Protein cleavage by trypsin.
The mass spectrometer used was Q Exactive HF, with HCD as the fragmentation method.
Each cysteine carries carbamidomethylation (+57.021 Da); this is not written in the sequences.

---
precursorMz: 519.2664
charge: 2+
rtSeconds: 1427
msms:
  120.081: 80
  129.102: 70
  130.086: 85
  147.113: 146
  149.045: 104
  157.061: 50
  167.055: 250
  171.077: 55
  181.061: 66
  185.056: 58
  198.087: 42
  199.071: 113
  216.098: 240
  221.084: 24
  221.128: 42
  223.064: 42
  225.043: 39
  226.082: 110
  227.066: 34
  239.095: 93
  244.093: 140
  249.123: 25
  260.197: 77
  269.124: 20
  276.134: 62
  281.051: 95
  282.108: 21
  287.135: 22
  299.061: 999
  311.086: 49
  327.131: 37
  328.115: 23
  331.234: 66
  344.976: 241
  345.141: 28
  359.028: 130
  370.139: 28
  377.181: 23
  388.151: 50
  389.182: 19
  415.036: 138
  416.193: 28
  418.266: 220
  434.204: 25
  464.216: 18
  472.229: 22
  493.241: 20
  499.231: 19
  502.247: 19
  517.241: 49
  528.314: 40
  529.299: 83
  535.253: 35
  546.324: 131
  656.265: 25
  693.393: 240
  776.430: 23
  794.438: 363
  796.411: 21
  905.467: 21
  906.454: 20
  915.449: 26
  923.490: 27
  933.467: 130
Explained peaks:
m/z 147.113: y1+
m/z 260.197: y2+
m/z 331.234: y3+
m/z 418.266: y4+
m/z 546.324: y5+
m/z 693.393: y6+
m/z 794.438: y7+
m/z 923.490: y8+
m/z 244.093: b2+
m/z 345.141: b3+
m/z 129.102: y1-H2O+
m/z 130.086: y1-NH3+
m/z 528.314: y5-H2O+
m/z 529.299: y5-NH3+
m/z 776.430: y7-H2O+
m/z 905.467: y8-H2O+
m/z 906.454: y8-NH3+
m/z 226.082: b2-H2O+
m/z 227.066: b2-NH3+
m/z 327.131: b3-H2O+
m/z 328.115: b3-NH3+
m/z 216.098: a2+
m/z 269.124: int(QSA-H2O)
m/z 287.135: int(QSA)
m/z 377.181: int(TFQ)
m/z 434.204: int(FQSA)
m/z 464.216: int(TFQS)
m/z 120.081: imm(F)
Top candidate: NETFQSAIK
ID confidence: 0.99
PTMs: none
Molecular formula: C45H72N12O16
Calculated monoisotopic mass: 1036.5189 Da
Intensity explained: 43%
Bond coverage: 8 of 8
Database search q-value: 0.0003
Precursor neutral mass: 1036.518 Da